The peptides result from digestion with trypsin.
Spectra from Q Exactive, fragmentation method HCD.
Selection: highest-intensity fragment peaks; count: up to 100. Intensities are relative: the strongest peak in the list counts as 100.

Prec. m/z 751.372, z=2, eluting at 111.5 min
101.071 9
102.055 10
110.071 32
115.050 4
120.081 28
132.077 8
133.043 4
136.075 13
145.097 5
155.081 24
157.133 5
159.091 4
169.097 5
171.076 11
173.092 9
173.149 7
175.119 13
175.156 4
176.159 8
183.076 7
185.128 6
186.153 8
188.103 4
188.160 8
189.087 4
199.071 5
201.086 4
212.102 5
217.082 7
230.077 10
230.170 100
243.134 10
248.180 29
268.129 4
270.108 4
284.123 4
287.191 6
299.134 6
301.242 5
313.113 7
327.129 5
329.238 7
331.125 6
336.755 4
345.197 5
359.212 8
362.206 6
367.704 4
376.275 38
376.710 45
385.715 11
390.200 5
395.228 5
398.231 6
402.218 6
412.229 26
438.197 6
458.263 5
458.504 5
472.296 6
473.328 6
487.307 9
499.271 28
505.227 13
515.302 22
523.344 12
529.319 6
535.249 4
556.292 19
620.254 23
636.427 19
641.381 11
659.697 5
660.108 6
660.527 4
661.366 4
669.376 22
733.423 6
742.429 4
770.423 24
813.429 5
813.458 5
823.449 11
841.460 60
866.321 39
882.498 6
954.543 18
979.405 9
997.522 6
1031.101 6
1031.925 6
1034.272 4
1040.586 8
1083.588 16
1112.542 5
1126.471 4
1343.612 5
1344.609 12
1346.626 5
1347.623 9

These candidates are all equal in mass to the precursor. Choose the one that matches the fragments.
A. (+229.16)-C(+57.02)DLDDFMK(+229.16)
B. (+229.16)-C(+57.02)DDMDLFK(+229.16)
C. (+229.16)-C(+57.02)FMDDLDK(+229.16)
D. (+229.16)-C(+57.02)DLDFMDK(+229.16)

B, peptide (+229.16)-C(+57.02)DDMDLFK(+229.16).

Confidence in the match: high, 99%
Annotation: 230.170 cleaved tag; 866.321 b5; 376.275 y1; 120.081 imm(F); 620.254 b3; 636.427 y3; 505.227 b2; 523.344 y2; 979.405 b6; 882.498 y5; 362.206 a1; 997.522 y6; 390.200 b1; 1112.542 y7; 1126.471 b7; 133.043 imm(C(cam))